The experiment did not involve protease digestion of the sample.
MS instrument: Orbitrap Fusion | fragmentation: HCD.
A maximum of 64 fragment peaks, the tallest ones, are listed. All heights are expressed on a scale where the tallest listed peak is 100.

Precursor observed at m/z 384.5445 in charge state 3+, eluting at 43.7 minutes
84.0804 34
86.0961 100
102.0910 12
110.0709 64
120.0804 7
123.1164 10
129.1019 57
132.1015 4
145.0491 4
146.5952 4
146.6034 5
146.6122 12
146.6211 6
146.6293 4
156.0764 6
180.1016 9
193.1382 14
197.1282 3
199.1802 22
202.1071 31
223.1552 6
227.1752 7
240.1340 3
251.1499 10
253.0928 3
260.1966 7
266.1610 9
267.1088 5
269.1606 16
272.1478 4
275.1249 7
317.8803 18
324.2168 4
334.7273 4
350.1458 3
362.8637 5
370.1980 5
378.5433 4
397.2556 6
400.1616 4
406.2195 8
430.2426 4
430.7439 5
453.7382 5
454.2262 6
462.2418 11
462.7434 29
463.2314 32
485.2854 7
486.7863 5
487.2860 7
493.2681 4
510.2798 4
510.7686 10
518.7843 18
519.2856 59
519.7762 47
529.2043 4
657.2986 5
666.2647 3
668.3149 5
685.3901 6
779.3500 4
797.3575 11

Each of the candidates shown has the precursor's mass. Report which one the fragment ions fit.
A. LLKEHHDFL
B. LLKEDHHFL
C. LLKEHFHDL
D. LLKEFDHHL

LLKEFDHHL, choice D. Matched b and y ions: 7 for A, 7 for B, 7 for C and 9 for D.

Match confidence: near certain, 99%
Interpreted peaks:
132.1015 → y1
269.1606 → y2
406.2195 → y3
668.3149 → y5
797.3575 → y6
463.2314 → y7^2
519.7762 → y8^2
227.1752 → b2
510.7686 → b8^2
251.1499 → y2-18
779.3500 → y6-18
454.2262 → y7-18^2
199.1802 → a2
378.5433 → precursor-18^3
253.0928 → internal DH
275.1249 → internal HH
400.1616 → internal FDH
529.2043 → internal EFDH
84.0804 → K-17 immonium
86.0961 → L/I immonium
110.0709 → H immonium
120.0804 → F immonium